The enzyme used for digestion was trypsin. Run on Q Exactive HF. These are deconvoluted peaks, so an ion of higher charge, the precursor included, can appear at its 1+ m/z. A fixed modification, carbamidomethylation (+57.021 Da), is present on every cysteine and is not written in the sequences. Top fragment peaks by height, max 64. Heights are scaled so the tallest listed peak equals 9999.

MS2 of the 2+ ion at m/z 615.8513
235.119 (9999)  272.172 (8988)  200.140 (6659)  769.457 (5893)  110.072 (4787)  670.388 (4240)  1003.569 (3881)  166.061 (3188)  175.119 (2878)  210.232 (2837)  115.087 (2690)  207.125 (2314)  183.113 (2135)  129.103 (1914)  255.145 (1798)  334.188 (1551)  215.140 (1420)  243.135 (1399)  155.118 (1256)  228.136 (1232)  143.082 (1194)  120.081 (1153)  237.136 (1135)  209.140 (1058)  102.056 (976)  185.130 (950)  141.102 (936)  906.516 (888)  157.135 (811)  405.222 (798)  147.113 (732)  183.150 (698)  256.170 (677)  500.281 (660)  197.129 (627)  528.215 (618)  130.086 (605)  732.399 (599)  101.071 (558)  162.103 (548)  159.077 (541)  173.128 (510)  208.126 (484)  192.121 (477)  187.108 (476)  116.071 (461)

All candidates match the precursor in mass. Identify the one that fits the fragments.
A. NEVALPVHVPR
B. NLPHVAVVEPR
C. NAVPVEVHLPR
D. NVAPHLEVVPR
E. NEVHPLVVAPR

The answer is NLPHVAVVEPR, option B. The b and y ions that match come to 2 for A, 8 for B, 2 for C, 2 for D and 2 for E.

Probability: 99%
Annotation: 235.119 (PH internal) | 272.172 (y2) | 200.140 (a2) | 769.457 (y7) | 110.072 (H immonium) | 670.388 (y6) | 1003.569 (y9) | 175.119 (y1) | 207.125 (PH-CO internal) | 255.145 (y2-NH3) | 334.188 (PHV internal) | 228.136 (b2) | 237.136 (HV internal) | 209.140 (HV-CO internal) | 102.056 (E immonium) | 906.516 (y8) | 405.222 (PHVA internal) | 500.281 (y4)